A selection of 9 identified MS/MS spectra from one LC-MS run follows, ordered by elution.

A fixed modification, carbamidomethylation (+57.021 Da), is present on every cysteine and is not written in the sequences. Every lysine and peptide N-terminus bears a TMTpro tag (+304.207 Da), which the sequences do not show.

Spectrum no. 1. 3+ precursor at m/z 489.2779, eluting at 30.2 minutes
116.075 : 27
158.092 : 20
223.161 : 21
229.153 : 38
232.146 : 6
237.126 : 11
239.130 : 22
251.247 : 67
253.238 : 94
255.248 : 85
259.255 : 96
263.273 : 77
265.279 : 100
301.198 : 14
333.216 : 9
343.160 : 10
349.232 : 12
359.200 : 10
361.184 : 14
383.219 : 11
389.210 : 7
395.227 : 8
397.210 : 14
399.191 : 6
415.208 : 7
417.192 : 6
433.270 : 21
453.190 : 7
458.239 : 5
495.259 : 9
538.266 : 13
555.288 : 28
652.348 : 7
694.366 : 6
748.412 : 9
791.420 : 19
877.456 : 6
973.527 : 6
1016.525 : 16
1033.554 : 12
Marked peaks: 361.184 (y3 +EGR), 458.239 (y4 +P), 555.288 (y5 +P), 1033.554 (y9), 433.270 (b1 +Q), 158.092 (y1-NH3), 538.266 (y5-NH3), 694.366 (y6-NH3), 791.420 (y7-NH3), 1016.525 (y9-NH3)
Rank 1: QPQPRPPEGR
Match confidence: 0.90
Competing matches: -
Mods: only the fixed ones; Mass error: -0.2 ppm; Bond coverage: 4 of 9; Order taken from the database: P2-R5, E8-R10

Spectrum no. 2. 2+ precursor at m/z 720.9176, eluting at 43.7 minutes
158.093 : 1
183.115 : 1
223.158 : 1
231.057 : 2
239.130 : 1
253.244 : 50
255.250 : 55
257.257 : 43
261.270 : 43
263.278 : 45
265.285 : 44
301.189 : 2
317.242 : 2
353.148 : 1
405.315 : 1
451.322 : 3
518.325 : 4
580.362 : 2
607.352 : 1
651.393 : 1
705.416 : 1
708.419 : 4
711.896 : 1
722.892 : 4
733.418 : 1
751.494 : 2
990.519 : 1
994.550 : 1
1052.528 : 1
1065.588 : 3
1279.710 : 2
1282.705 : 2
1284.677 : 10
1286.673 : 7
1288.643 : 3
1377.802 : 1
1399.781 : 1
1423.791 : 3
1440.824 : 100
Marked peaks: 451.322 (y1 +K), 580.362 (y2 +E), 651.393 (y3 +A), 708.419 (y4 +G), 994.550 (y7 +ASQ), 1065.588 (y8 +A), 518.325 (b3 +AAA), 733.418 (b5 +SQ), 990.519 (b8 +GAE), 1440.824 (prec)
Rank 1: AAASQGAEK
Match confidence: 0.90
Competing matches: -
Mods: only the fixed ones; Mass error: -1.6 ppm; Bond coverage: 7 of 8; Order taken from the database: S4-Q5

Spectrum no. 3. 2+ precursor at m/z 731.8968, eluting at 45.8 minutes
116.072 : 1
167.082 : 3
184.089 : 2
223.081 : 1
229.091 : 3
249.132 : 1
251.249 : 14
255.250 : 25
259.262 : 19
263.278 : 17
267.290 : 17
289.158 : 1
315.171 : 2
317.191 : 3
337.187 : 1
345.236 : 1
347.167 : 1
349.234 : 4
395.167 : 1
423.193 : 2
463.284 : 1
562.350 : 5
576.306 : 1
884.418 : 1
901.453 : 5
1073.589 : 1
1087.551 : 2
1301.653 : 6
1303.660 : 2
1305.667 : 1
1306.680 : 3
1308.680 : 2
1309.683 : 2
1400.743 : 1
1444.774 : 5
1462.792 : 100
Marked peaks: 576.306 (y5), 901.453 (y8 +PNN), 1087.551 (y10 +SV), 463.284 (b2 +AS), 562.350 (b3 +V), 1073.589 (b8), 884.418 (y8-NH3), 1462.792 (prec)
Rank 1: ASVPNNSVSQR
Match confidence: 0.90
Competing matches: -
Mods: only the fixed ones; Mass error: -4.8 ppm; Bond coverage: 5 of 10; Order taken from the database: P4-N6, S7-V8, S9-R11

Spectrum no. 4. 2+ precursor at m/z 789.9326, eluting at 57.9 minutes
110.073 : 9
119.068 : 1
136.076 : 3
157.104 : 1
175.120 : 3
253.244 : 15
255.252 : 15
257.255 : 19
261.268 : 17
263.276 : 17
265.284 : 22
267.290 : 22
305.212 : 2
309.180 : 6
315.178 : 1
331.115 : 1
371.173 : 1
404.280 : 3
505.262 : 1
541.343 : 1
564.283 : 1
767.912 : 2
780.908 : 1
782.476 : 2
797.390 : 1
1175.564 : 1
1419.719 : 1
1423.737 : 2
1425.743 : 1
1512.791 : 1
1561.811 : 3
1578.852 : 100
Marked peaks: 175.120 (y1 +R), 797.390 (y6), 1175.564 (y9 +HQL), 404.280 (b1 +V), 541.343 (b2 +H), 782.476 (b4 +QL), 1578.852 (prec), 110.073 (immonium H), 136.076 (immonium Y), 305.212 (whole tag)
Rank 1: VHQLYETTQR
Match confidence: 0.90
Competing matches: -
Mods: only the fixed ones; Mass error: +1.3 ppm; Bond coverage: 4 of 9; Order taken from the database: Q3-L4, Y5-Q9

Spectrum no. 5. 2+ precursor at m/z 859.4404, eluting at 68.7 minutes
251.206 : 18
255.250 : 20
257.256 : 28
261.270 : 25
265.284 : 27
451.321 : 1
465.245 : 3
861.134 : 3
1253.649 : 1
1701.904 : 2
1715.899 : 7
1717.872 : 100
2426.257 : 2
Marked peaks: 451.321 (y1 +K), 1253.649 (y8), 465.245 (b1 +C), 1717.872 (prec)
Rank 1: CPECESSLK
Match confidence: 0.90
Competing matches: -
Mods: only the fixed ones; Mass error: -0.5 ppm; Bond coverage: 2 of 8; Order taken from the database: P2-L8

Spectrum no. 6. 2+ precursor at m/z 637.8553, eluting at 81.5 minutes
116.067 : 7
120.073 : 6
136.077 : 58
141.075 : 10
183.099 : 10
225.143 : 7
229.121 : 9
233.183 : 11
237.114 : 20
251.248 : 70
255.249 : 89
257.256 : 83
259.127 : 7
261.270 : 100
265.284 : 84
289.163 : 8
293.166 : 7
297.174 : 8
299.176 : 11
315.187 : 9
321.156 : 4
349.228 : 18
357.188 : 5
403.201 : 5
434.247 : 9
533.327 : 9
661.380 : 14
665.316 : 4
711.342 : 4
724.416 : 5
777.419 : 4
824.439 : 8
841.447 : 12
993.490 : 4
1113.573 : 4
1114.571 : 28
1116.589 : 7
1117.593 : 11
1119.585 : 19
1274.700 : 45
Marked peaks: 841.447 (y6), 533.327 (b2 +EV), 661.380 (b3 +Q), 824.439 (b4 +Y), 321.156 (y2-NH3), 434.247 (y3-NH3), 1274.700 (prec), 136.077 (immonium Y)
Rank 1: EVQYLYR
Match confidence: 0.90
Competing matches: -
Mods: only the fixed ones; Mass error: -2.4 ppm; Bond coverage: 4 of 6; Order taken from the database: L5-R7

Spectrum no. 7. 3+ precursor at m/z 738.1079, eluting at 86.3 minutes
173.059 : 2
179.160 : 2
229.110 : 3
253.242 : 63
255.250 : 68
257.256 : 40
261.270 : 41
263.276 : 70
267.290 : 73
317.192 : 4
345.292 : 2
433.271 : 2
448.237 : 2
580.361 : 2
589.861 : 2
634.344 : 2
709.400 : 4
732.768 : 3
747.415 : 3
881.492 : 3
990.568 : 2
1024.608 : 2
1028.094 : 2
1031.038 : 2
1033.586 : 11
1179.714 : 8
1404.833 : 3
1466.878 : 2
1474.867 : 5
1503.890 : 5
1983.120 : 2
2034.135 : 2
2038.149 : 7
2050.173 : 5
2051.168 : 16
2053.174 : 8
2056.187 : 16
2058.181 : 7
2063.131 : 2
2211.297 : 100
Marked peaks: 580.361 (y2 +EK), 709.400 (y3 +E), 1033.586 (y6 +PQV), 747.415 (b4), 1179.714 (b5 +K), 1404.833 (b7 +PQ), 1503.890 (b8 +V), 881.492 (b10^2 +EE)
Rank 1: AEELKPQVEEK
Match confidence: 0.90
Competing matches: -
Mods: only the fixed ones; Mass error: +3.9 ppm; Bond coverage: 6 of 10; Order taken from the database: A1-L4, P6-Q7

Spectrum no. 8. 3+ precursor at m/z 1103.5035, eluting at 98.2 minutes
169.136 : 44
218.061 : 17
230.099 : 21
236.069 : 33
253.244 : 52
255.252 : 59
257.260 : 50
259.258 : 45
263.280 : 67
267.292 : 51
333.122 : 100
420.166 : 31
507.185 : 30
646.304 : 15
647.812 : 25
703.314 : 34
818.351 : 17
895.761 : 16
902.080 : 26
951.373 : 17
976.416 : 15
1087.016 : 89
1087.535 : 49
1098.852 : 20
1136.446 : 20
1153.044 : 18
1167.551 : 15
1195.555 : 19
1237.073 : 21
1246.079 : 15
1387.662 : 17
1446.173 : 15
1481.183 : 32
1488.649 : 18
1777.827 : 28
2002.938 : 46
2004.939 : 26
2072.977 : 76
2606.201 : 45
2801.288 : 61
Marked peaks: 236.069 (y2 +CG), 333.122 (y3 +P), 507.185 (y5 +SS), 703.314 (y7 +PV), 818.351 (y8 +D), 976.416 (y10 +GT), 1136.446 (y11 +C), 1777.827 (b14), 2002.938 (b17 +PGA), 1087.016 (b19^2 +AV), 1195.555 (b21^2 +CG), 1246.079 (b22^2 +T), 2606.201 (b23 +D), 218.061 (y2-H2O), 1237.073 (b22-H2O^2)
Rank 1: LDSECSLQGGTTHSPGAAVCGTDPVSSPCG
Match confidence: 0.90
Competing matches: -
Mods: only the fixed ones; Mass error: +5.2 ppm; Bond coverage: 10 of 29; Order taken from the database: L1-S14, P15-A17, A18-V19, P24-V25, C29-G30

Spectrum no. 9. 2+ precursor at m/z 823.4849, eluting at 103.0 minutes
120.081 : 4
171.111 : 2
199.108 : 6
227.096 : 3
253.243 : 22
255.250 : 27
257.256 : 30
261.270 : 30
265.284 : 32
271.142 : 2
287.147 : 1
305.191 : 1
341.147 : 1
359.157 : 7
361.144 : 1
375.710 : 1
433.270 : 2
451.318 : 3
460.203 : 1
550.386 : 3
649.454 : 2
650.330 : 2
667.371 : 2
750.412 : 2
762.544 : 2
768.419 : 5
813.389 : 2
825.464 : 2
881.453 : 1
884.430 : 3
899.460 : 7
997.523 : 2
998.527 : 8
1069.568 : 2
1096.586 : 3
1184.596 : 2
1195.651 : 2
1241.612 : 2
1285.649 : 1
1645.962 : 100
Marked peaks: 451.318 (y1 +K), 550.386 (y2 +V), 649.454 (y3 +V), 762.544 (y4 +L), 650.330 (b3 +EES), 813.389 (b4 +Y), 884.430 (b5 +A), 997.523 (b6 +L), 1096.586 (b7 +V), 1195.651 (b8 +V), 1645.962 (prec)
Rank 1: EESYALVVK
Match confidence: 0.90
Competing matches: -
Mods: only the fixed ones; Mass error: -1.9 ppm; Bond coverage: 6 of 8; Order taken from the database: E1-S3

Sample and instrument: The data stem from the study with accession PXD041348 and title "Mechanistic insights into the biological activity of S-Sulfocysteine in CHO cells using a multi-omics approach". Biological source: Cricetulus griseus. Digestion: trypsin. Spectra from timsTOF Pro.